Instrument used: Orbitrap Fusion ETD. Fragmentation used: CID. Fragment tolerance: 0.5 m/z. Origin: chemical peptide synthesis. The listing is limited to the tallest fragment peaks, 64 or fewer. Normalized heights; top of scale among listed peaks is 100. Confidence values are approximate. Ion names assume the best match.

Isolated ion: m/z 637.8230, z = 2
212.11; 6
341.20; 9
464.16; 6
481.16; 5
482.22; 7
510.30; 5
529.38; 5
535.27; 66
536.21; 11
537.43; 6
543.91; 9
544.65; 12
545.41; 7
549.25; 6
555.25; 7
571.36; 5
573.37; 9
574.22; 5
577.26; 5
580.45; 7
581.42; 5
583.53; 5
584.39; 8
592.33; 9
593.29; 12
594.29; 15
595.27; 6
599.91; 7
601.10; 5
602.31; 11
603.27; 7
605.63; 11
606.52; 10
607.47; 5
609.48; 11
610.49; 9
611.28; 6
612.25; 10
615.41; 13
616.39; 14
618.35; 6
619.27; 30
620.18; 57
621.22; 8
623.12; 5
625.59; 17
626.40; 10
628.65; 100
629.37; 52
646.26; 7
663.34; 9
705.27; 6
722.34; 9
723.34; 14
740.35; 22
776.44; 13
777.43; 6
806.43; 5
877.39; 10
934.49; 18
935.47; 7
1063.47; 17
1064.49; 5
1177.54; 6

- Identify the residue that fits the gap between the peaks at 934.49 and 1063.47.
  With a residue mass of 129.04, glutamate (E) matches the gap of 128.98.

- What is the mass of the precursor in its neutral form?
  1273.631 Da, calculated as (m/z − 1.00728) × 2.

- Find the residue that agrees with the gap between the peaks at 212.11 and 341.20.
  The two peaks differ by 129.09; this matches glutamate (E), residue mass 129.04.

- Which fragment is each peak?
  535.27 y4; 663.34 y5 +Q; 776.44 y6 +L; 877.39 y7 +T; 934.49 y8 +G; 1063.47 y9 +E; 1177.54 y10 +N; 212.11 b2 +PN; 341.20 b3 +E; 612.25 b6 +GTL; 740.35 b7 +Q; 646.26 y5-NH3; 481.16 b5-H2O; 482.22 b5-NH3; 594.29 b6-H2O; 722.34 b7-H2O; 723.34 b7-NH3; 628.65 parent-H2O++; 536.21 y4 isotope; 777.43 y6 isotope; 935.47 y8 isotope; 1064.49 y9 isotope

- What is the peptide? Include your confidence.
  {"PNEGTLQPYQK": "almost certain, 99%"}

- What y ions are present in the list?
  y4, y5, y6, y7, y8, y9 and y10.

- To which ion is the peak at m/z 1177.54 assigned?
  The signal at m/z 1177.54 is annotated y10: the last 10 residues (NEGTLQPYQK), charge 1+.

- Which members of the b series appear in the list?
  b2, b3, b6 and b7.

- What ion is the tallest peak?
  The ion parent-H2O++ accounts for m/z 628.65: the whole peptide after loss of water.